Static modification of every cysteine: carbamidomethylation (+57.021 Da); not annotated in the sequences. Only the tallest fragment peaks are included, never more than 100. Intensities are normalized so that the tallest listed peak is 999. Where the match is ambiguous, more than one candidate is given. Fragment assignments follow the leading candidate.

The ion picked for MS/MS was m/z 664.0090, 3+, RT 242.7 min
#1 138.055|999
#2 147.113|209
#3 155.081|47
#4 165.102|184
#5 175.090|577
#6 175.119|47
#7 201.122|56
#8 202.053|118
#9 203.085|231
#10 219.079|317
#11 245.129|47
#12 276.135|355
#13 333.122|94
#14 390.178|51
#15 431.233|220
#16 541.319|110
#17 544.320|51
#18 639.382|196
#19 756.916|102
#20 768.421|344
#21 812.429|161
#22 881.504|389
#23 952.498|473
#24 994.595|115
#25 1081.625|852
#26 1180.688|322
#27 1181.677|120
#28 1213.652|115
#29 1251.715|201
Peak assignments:
- 147.11: y1
- 639.38: y5
- 768.42: y6
- 881.50: y7
- 994.60: y8
- 1081.63: y9
- 541.32: y9^2
- 1180.69: y10
- 1251.72: y11
- 219.08: b2
- 155.08: b2-CH4SO
- 175.09: internal MA-CO
- 201.12: internal SL
- 203.09: internal MA
- 276.14: internal FQ
- 390.18: internal FQN
Assignment: AM[Oxidation]FQNMAVSLIEHELIK
Estimated confidence: low
Competing matches: AMFQNM[Oxidation]AVSLIEHELIK (low)
Protein's organism: Pseudomonas putida; Neutral mass: 1989.005 Da

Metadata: Species of origin: Pseudomonas putida KT2440. Experimental condition: strain: PaW85 (KT2440 isogenic); material: whole cells; genotype: wild type; medium: M9 glucose + casamino acids; time: mid-log phase. Protease for the digest: trypsin. MS used: LTQ Orbitrap XL.